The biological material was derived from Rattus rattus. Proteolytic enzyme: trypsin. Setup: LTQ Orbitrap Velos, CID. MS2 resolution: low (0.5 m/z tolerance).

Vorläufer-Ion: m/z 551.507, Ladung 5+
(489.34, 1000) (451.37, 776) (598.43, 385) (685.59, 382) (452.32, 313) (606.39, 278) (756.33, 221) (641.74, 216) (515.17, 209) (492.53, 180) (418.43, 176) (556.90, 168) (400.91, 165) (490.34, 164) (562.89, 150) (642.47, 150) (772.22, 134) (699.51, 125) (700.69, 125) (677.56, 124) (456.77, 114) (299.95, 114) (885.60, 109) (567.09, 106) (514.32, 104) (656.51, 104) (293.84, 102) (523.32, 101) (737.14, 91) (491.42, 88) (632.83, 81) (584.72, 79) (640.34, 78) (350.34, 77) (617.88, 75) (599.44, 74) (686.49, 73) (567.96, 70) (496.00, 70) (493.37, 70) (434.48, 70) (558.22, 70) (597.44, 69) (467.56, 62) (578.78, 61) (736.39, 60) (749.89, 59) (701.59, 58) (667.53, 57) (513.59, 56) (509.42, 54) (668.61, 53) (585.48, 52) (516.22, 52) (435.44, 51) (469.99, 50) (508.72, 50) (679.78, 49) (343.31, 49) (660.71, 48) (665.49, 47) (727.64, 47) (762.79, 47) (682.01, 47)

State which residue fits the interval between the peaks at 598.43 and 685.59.
A residue mass of 87.03, that of serine (S), matches the observed gap of 87.16.

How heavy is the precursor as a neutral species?
With 1.00728 as the proton mass, (m/z − 1.00728) × 5 = 2752.499 Da.

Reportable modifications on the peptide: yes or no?
Yes (an iTRAQ 8-plex tag on the N-terminus and an iTRAQ 8-plex tag on K22).

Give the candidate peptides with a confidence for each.
[iTRAQ8plex]-LAPITSDPTEAAAVGAVEASFK[iTRAQ8plex]
Confidence: confident
Alternative assignments: none

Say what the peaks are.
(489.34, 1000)[b(2)] (451.37, 776)[y(1)] (598.43, 385)[y(2)] (685.59, 382)[y(3)] (452.32, 313)[y(1) 13C] (606.39, 278)[y(9)^2] (756.33, 221)[unassigned] (641.74, 216)[unassigned] (515.17, 209)[unassigned] (492.53, 180)[unassigned] (418.43, 176)[b(1)] (556.90, 168)[y(8)^2] (400.91, 165)[unassigned] (490.34, 164)[b(2) 13C] (562.89, 150)[unassigned] (642.47, 150)[unassigned] (772.22, 134)[b(13)^2] (699.51, 125)[b(4)] (700.69, 125)[unassigned] (677.56, 124)[y(11)^2] (456.77, 114)[unassigned] (299.95, 114)[y(2)^2] (885.60, 109)[y(5) or b(16)^2] (567.09, 106)[unassigned] (514.32, 104)[unassigned] (656.51, 104)[unassigned] (293.84, 102)[unassigned] (523.32, 101)[unassigned] (737.14, 91)[unassigned] (491.42, 88)[unassigned] (632.83, 81)[unassigned] (584.72, 79)[unassigned] (640.34, 78)[unassigned] (350.34, 77)[unassigned] (617.88, 75)[unassigned] (599.44, 74)[y(2) 13C] (686.49, 73)[y(3) 13C] (567.96, 70)[unassigned] (496.00, 70)[unassigned] (493.37, 70)[unassigned] (434.48, 70)[unassigned] (558.22, 70)[unassigned] (597.44, 69)[unassigned] (467.56, 62)[unassigned] (578.78, 61)[unassigned] (736.39, 60)[unassigned] (749.89, 59)[unassigned] (701.59, 58)[unassigned] (667.53, 57)[y(3)-18] (513.59, 56)[unassigned] (509.42, 54)[unassigned] (668.61, 53)[unassigned] (585.48, 52)[unassigned] (516.22, 52)[unassigned] (435.44, 51)[unassigned] (469.99, 50)[unassigned] (508.72, 50)[unassigned] (679.78, 49)[unassigned] (343.31, 49)[unassigned] (660.71, 48)[unassigned] (665.49, 47)[unassigned] (727.64, 47)[unassigned] (762.79, 47)[unassigned] (682.01, 47)[unassigned]

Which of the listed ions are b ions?
b1, b2, b4 and b13.

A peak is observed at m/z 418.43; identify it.
The identity of the m/z 418.43 peak is b(1): the first residue (L), charge 1+.

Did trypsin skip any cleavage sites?
None present.

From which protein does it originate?
Pyruvate kinase (A0ABK0LH17, Rattus norvegicus), residues 401 to 422; the same sequence is also encoded elsewhere (other genes: 3).